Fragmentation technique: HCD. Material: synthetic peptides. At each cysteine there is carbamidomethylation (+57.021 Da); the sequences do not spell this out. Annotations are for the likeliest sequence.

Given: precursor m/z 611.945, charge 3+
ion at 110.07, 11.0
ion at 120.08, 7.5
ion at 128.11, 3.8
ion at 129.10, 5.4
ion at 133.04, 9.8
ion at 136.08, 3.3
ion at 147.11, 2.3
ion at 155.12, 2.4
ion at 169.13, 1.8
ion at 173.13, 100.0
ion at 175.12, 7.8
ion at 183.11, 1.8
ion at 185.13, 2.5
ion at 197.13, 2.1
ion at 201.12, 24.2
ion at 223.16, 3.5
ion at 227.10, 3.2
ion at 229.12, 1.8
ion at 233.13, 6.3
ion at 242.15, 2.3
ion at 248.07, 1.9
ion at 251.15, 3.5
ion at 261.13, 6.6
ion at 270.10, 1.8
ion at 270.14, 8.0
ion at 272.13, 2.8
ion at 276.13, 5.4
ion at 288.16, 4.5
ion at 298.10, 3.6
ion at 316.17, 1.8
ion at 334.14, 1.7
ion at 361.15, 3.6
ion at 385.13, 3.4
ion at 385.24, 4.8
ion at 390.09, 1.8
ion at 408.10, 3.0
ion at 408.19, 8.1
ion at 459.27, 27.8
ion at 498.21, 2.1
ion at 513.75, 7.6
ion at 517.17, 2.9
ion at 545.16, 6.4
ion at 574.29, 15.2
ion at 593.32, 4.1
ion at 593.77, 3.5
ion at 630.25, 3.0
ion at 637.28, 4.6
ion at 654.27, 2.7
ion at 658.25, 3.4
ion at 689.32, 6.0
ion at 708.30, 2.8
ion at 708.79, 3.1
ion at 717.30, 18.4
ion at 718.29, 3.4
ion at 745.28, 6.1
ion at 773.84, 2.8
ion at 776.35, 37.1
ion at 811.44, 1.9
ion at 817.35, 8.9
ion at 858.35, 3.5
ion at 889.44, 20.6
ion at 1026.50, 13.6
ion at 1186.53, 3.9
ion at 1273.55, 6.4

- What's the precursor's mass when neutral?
  1832.813 Da [(m/z − 1.00728) × 3].

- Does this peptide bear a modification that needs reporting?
  Nope.

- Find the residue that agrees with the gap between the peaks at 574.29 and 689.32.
  Here the gap is 115.03, a match for aspartate (D) with its residue mass of 115.03.

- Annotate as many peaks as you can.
  175.12  y1 +R
459.27  y4 +GIN
574.29  y5 +D
689.32  y6 +D
776.35  y7 +S
889.44  y8 +I
1026.50  y9 +H
513.75  y9^2
1186.53  y10 +C
593.77  y10^2
637.28  y11^2 +S
717.30  y12^2 +C
773.84  y13^2 +L
817.35  y14^2 +S
201.12  b2 +SL
288.16  b3 +S
272.13  y2-NH3
708.30  y12-H2O^2
708.79  y12-NH3^2
183.11  b2-H2O
270.14  b3-H2O
173.13  a2
223.16  HI-CO internal
248.07  CS internal
251.15  HI internal
270.10  CH-CO internal
298.10  CH internal
361.15  SLC internal
385.13  SCH internal
390.09  CSC-H2O internal
408.10  CSC internal
498.21  SCHI internal
545.16  CSCH internal
110.07  H immonium
133.04  C(cam) immonium

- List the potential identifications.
  #1 SLSLCSCHISDDGINR (0.99)

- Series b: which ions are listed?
  b2 and b3.